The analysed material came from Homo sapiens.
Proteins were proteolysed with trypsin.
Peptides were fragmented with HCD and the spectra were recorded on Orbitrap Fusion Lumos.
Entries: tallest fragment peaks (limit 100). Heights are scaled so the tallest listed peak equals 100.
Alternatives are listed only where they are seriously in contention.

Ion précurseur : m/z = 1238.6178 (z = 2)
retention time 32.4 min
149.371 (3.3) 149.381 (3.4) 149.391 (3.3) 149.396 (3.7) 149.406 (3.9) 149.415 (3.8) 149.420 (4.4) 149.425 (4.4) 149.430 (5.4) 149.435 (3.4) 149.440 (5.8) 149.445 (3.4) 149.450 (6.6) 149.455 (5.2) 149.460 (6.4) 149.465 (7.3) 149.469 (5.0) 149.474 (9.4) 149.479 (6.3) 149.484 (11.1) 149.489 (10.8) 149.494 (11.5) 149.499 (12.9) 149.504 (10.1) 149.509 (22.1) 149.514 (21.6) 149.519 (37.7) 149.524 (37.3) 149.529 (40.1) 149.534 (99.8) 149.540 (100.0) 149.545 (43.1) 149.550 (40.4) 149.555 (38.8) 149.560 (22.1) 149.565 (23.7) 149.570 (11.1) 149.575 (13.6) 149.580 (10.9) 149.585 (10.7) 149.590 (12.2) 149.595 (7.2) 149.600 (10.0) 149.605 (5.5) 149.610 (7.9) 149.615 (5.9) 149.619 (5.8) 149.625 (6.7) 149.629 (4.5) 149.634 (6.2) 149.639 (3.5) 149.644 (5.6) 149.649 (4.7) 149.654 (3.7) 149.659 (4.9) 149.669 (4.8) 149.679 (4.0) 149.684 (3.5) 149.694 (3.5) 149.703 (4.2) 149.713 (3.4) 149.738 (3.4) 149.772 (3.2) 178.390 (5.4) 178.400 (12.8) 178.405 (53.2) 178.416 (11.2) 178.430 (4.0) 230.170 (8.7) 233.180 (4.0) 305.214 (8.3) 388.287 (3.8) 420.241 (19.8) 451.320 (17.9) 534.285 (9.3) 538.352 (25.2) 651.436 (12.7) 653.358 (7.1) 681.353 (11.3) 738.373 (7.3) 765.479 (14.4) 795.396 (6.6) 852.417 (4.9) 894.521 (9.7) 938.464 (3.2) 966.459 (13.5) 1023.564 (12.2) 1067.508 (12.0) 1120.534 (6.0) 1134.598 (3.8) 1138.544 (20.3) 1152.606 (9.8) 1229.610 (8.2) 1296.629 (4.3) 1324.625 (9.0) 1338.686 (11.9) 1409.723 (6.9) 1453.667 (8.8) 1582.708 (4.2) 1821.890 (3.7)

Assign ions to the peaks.
538.352: y2, 1138.544: b9, 420.241: b1, 451.320: y1, 765.479: y4, 966.459: b7, 651.436: y3, 1023.564: y6, 1067.508: b8, 1338.686: y8, 681.353: b3, 1152.606: y7, 894.521: y5, 534.285: b2, 1324.625: b10, 1453.667: b11, 305.214: tag ion, 1229.610: parent-H2O^2+, 738.373: b4, 653.358: a3, 1409.723: y9, 795.396: b5, 1120.534: b9-H2O, 852.417: b6, 1296.629: a10, 1582.708: b12, 1134.598: y7-H2O, 938.464: a7

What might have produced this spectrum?
[TMTpro]-DNFGGGNTAWEEENLSK[TMTpro], probability 99%

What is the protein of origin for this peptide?
Protein disulfide isomerase CRELD1 (CRELD1, Q96HD1), residues 66 to 82.

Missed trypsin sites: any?
The peptide contains none.

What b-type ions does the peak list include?
b1, b2, b3, b4, b5, b6, b7, b8, b9, b10, b11 and b12.

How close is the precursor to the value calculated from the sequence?
theoretical_mz=1238.6154; error=+1.9 ppm.